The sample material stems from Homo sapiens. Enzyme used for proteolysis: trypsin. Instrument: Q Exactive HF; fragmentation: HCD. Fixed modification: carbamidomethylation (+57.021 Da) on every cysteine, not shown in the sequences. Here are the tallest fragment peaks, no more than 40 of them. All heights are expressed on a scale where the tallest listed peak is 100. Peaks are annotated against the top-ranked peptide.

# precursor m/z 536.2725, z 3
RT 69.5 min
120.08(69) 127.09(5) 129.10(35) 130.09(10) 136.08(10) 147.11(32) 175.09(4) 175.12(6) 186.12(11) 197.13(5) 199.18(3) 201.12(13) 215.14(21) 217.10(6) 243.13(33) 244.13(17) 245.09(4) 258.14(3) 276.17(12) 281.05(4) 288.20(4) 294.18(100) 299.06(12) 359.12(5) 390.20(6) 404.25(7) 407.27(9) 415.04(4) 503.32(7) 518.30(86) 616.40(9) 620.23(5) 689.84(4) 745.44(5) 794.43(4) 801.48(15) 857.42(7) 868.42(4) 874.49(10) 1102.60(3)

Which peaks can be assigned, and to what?
imm F 120.08 | y1-H2O 129.10 | y1-NH3 130.09 | y1 147.11 | b2-NH3 245.09 | y2-H2O 258.14 | int(DQD) 359.12 | y3 404.25 | y4 503.32 | y5 616.40 | b5 620.23 | y6 745.44 | y7 874.49 | y9 1102.60

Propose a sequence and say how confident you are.
FNDQDIEEIVKEK (prob. 99%)

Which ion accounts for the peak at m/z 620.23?
The peak at m/z 620.23 is the ion b5, which here means the first 5 residues (FNDQD), charge 1+.

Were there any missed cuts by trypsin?
It contains 1, located after K11.

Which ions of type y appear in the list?
y1, y3, y4, y5, y6, y7 and y9.